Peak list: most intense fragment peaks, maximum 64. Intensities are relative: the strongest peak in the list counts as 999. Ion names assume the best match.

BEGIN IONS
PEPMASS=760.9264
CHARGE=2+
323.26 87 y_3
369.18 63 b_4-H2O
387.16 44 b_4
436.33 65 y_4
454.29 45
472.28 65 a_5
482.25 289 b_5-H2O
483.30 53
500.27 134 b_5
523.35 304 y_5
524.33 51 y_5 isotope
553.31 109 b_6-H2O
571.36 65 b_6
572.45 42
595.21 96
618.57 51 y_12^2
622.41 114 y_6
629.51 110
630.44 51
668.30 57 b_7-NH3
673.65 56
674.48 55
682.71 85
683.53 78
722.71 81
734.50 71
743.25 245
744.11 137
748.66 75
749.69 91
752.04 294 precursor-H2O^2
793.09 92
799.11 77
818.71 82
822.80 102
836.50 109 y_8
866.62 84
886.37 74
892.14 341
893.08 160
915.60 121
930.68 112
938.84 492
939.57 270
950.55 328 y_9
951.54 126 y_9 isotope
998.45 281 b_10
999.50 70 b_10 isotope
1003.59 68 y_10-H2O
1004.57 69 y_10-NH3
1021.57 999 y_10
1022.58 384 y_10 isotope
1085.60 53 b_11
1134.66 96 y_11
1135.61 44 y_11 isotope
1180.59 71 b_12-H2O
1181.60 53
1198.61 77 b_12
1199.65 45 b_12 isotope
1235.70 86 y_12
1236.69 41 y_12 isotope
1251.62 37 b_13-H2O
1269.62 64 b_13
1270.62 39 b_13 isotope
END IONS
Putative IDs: {"GVETIANDVVSLATK[+4.0251]": "near certain, 99%"}
Mods: a SILAC label on K15; Molecular formula: C65H109[2H]4N17O24; Theoretical neutral mass: 1519.8395 Da; Intensity explained: 59%; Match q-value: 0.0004; Observed mass: 1519.838 Da

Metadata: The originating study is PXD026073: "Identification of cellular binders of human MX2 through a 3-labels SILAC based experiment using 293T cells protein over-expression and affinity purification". organism=Homo sapiens. SILAC-labelled 293T cells transfected with tagged constructs; streptavidin affinity purification; pooled samples on SDS-PAGE, in-gel trypsin digestion; nanoLC C18 reversed phase, Orbitrap Velos Pro, data-dependent Top20 CID. The sample: strain: 293T; material: cell lysate; extract: streptavidin affinity purification. enzyme=trypsin. MS used: LTQ Orbitrap Velos. Fragment m/z values are accurate only to about 0.5.